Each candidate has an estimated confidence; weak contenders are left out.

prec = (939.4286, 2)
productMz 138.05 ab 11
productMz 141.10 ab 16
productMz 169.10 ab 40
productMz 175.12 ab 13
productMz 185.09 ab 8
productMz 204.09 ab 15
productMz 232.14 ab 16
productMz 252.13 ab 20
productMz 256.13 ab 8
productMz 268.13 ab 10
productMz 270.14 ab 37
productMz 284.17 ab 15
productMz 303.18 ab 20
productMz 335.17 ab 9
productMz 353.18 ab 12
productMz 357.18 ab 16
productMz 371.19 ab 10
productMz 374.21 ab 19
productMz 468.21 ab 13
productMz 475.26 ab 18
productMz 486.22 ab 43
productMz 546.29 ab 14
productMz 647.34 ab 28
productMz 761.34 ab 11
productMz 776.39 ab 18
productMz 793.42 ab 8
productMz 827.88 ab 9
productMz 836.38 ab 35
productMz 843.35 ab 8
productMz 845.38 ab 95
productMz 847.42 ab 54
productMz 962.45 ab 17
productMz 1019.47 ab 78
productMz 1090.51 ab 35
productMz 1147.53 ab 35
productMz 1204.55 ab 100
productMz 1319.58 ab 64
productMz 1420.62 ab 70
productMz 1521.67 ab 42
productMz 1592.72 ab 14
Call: TSPATTDGGAGDAETATAAGR, probability 0.99
Mods: none | Molecular formula: C73H120N24O34 | Monoisotopic mass: 1876.8399 Da | Share of listed intensity explained: 91% | Bond coverage: 19 of 20 | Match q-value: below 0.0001 | From protein: Apoptotic chromatin condensation inducer 1b (acin1b, A0A671UR52) | Protein positions: 690-710 | Organism: Sparus aurata | Neutral mass: 1876.843 Da | Order not shown by the fragments: T1-S2
Ion assignments:
productMz 138.05 ab 11 id ?
productMz 141.10 ab 16 id internal-PA-28
productMz 169.10 ab 40 id internal-PA
productMz 175.12 ab 13 id y1
productMz 185.09 ab 8 id internal-SP
productMz 204.09 ab 15 id ?
productMz 232.14 ab 16 id y2
productMz 252.13 ab 20 id internal-PAT-18
productMz 256.13 ab 8 id internal-SPA
productMz 268.13 ab 10 id b3-18
productMz 270.14 ab 37 id internal-PAT
productMz 284.17 ab 15 id ?
productMz 303.18 ab 20 id y3
productMz 335.17 ab 9 id ?
productMz 353.18 ab 12 id ?
productMz 357.18 ab 16 id b4
productMz 371.19 ab 10 id internal-PATT
productMz 374.21 ab 19 id y4
productMz 468.21 ab 13 id ?
productMz 475.26 ab 18 id y5
productMz 486.22 ab 43 id internal-PATTD
productMz 546.29 ab 14 id y6
productMz 647.34 ab 28 id y7
productMz 761.34 ab 11 id y17^2+
productMz 776.39 ab 18 id y8
productMz 793.42 ab 8 id ?
productMz 827.88 ab 9 id ?
productMz 836.38 ab 35 id y19-18^2+
productMz 843.35 ab 8 id ?
productMz 845.38 ab 95 id y19^2+
productMz 847.42 ab 54 id y9
productMz 962.45 ab 17 id y10
productMz 1019.47 ab 78 id y11
productMz 1090.51 ab 35 id y12
productMz 1147.53 ab 35 id y13
productMz 1204.55 ab 100 id y14
productMz 1319.58 ab 64 id y15
productMz 1420.62 ab 70 id y16
productMz 1521.67 ab 42 id y17
productMz 1592.72 ab 14 id y18

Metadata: Sample from Sparus aurata. Conditions of this sample: material: skin mucus; treatment: hypoxia. Cleaved with trypsin. These spectra were measured on Q Exactive.